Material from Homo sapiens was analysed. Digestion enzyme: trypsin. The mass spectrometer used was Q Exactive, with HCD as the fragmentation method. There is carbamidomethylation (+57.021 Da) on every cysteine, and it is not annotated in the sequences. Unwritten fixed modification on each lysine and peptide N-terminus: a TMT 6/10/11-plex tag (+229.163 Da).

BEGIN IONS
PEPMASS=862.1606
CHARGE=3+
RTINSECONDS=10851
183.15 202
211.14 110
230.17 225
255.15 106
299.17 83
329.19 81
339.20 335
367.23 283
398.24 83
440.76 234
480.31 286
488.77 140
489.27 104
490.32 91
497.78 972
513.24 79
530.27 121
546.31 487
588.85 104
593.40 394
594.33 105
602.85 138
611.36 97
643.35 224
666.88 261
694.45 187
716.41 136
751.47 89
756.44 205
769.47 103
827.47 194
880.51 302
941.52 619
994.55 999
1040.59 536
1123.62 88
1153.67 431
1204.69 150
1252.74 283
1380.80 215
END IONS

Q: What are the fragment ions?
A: {"PL-CO internal": 183.15, "PL internal": 211.14, "intact tag": 230.17, "y2-NH3": 255.15, "NAI internal": 299.17, "y3": 329.19, "PLQ internal": 339.20, "b1": 367.23, "LVNA internal": 398.24, "b6(2+)": 440.76, "b2": 480.31, "b7-H2O(2+)": 488.77, "b7-NH3(2+)": 489.27, "b7(2+)": 497.78, "y5-NH3": 513.24, "y5": 530.27, "b8(2+)": 546.31, "b3": 593.40, "b9-NH3(2+)": 594.33, "b9(2+)": 602.85, "y6": 643.35, "b10(2+)": 666.88, "b4": 694.45, "b11(2+)": 716.41, "b5": 751.47, "y7": 756.44, "y8": 827.47, "b6": 880.51, "y9": 941.52, "b7": 994.55, "y10": 1040.59, "y11": 1153.67, "b9": 1204.69, "y12": 1252.74, "y13": 1380.80}

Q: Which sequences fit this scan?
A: HLLTGENPLQVLVNAIINSGPR
Est. probability: 99%
Not ruled out: none in contention

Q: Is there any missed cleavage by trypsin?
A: None.

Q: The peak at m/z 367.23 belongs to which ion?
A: The ion b1 gives the peak at m/z 367.23; it corresponds to the first residue (H), charge 1+.

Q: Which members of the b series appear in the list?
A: b1, b2, b3, b4, b5, b6, b7, b8, b9, b10 and b11.

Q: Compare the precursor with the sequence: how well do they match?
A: The calculated m/z is 862.1639, so the error is -3.9 ppm.